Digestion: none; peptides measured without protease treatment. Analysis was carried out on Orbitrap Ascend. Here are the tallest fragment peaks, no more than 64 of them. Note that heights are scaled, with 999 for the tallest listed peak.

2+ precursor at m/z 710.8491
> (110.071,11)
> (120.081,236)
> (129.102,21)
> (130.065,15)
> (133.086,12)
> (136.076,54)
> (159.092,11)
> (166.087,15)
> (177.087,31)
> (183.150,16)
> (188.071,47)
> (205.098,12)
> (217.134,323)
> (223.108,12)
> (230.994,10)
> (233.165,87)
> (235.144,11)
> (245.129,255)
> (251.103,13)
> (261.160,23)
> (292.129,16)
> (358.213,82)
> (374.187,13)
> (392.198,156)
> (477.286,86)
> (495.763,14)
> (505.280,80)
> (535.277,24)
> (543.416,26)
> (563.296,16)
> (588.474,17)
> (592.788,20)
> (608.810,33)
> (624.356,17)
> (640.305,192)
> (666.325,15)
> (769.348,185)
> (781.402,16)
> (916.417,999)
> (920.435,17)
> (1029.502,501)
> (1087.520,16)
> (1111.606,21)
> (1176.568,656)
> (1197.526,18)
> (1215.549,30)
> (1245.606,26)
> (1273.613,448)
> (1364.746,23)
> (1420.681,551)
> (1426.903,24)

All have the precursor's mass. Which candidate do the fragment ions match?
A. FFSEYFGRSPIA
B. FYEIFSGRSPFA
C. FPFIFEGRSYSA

Candidate C. Compare the matched b and y ions: 2 for A, 4 for B and 11 for C.

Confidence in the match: confident
Explained peaks: 177.087 [y2], 640.305 [y6], 769.348 [y7], 916.417 [y8], 1029.502 [y9], 1176.568 [y10], 1273.613 [y11], 245.129 [b2], 392.198 [b3], 505.280 [b4], 666.325 [b11^2], 374.187 [b3-H2O], 217.134 [a2], 477.286 [a4], 1420.681 [prec], 223.108 [internal SY-CO], 233.165 [internal FI-CO], 251.103 [internal SY], 261.160 [internal FI], 358.213 [internal PFI], 120.081 [imm F], 136.076 [imm Y]